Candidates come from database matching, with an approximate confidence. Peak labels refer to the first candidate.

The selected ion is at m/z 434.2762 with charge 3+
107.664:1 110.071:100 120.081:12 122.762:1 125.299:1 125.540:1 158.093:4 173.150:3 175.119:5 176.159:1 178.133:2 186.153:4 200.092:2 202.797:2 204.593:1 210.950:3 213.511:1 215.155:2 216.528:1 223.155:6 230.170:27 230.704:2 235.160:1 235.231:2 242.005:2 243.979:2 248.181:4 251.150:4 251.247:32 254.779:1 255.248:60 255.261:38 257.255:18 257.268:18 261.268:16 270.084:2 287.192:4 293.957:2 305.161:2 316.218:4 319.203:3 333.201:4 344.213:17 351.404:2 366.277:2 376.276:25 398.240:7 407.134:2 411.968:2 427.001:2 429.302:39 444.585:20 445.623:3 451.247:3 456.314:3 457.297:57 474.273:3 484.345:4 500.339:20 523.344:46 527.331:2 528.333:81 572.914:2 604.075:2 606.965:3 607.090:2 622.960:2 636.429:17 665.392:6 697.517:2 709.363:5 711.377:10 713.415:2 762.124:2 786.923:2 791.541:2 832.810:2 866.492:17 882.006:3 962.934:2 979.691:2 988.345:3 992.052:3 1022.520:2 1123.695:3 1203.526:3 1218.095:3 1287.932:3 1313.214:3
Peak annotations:
ion	m/z
y1	376.276
y2	523.344
y3	636.429
b1	287.192
b2	344.213
b3	457.297
b4	528.333
b5	665.392
b5^2	333.201
a2	316.218
a3	429.302
a4	500.339
internal HL-CO	223.155
internal HL	251.150
H immonium	110.071
F immonium	120.081
cleaved tag	230.170
Peptide: [TMT6plex]-GGIAHLFK[TMT6plex]
Estimated confidence: 99%
Also possible: none close
Calculated monoisotopic mass: 1299.8069 Da; Error: -0.1 ppm; Bonds covered: 7 of 7; Neutral mass: 1299.807 Da; Residues the ladder does not order: none

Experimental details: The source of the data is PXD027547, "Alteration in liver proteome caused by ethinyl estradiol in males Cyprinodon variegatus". The sample derives from Cyprinodon variegatus. The sample: run type: fraction series; material: liver; sex: male; TMT mix: 5 ethinyl estradiol 100 ng/L pools and 5 solvent control (DMSO) pools; time: 7 days exposure. Proteins were proteolysed with trypsin. The mass spectrometer was LTQ Orbitrap Elite.